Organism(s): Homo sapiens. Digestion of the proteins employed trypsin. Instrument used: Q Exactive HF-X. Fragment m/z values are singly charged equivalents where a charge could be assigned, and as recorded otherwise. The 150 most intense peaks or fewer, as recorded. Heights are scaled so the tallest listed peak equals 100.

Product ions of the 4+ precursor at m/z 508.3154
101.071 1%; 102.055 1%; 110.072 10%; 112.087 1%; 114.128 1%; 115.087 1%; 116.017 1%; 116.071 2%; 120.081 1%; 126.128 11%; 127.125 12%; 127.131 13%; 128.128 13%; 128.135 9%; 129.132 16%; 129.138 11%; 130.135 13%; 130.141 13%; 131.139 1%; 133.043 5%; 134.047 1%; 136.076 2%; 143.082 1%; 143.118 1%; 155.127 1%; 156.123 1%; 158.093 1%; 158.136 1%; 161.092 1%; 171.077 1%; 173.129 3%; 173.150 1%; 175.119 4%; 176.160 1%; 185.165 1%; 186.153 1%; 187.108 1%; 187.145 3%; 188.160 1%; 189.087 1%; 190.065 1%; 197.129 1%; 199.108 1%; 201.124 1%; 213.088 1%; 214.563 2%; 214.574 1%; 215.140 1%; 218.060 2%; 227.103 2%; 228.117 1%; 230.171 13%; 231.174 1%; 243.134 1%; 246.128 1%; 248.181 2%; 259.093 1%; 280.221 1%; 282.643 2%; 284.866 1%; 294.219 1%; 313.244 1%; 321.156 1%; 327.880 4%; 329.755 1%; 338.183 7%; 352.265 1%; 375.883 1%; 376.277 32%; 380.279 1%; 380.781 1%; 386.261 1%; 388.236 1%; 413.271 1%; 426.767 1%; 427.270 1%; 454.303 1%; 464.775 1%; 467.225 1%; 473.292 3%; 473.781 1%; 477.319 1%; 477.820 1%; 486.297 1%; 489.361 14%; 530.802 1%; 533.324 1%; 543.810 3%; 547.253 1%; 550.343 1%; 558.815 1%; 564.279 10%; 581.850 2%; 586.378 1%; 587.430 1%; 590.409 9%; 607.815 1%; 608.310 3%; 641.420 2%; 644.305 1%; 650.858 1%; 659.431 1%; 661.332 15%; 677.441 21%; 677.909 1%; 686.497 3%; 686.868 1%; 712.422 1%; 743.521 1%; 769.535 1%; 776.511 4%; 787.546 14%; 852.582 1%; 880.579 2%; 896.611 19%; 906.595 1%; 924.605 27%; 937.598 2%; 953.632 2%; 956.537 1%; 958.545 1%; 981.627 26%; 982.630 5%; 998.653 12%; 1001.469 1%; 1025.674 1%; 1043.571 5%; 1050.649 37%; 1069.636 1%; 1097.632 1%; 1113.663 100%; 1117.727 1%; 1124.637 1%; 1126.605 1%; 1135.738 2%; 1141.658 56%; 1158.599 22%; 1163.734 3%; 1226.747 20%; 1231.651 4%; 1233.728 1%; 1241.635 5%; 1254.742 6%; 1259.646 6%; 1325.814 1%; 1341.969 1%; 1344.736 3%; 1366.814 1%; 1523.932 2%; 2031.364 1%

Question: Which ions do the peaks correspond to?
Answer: 376.277 y1, 489.361 y2, 590.409 y3, 677.441 y4, 776.511 y5, 587.430 b1, 294.219 b1++, 686.497 b2, 787.546 b3, 924.605 b4, 981.627 b5, 327.880 b5+++, 1141.658 b6, 1254.742 b7, 659.431 y4-H2O, 769.535 b3-H2O, 906.595 b4-H2O, 1124.637 b6-NH3, 896.611 a4, 953.632 a5, 1113.663 a6, 1226.747 a7, 161.092 int(ST-CO), 171.077 int(ST-H2O), 173.129 int(VT-CO), 187.108 int(VS), 187.145 int(TI-CO), 189.087 int(ST), 190.065 int(GC[Carbamidomethyl]-CO), 197.129 int(TI-H2O), 201.124 int(VT), 215.140 int(TI), 218.060 int(GC[Carbamidomethyl]), 338.183 int(VTH), 110.072 immonium H, 133.043 immonium C(cam), 230.171 intact tag, 126.128 reporter ion, 127.125 reporter ion, 127.131 reporter ion, 128.128 reporter ion, 128.135 reporter ion, 129.132 reporter ion, 129.138 reporter ion, 130.135 reporter ion, 130.141 reporter ion, 131.139 reporter ion, 134.047 immonium C(cam) iso1, 231.174 intact tag iso1, 982.630 b5 iso1

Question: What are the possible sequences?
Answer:
  [TMT6plex]-K[TMT6plex]VTHGC[Carbamidomethyl]IVSTIK[TMT6plex], probability 0.99

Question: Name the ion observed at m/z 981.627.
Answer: m/z 981.627: b5, the first 5 residues (KVTHG), charge 1+.

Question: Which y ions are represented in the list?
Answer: y1, y2, y3, y4 and y5.

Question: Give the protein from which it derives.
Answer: Sarcolemmal membrane-associated protein (SLMAP, Q14BN4), residues 115 to 126.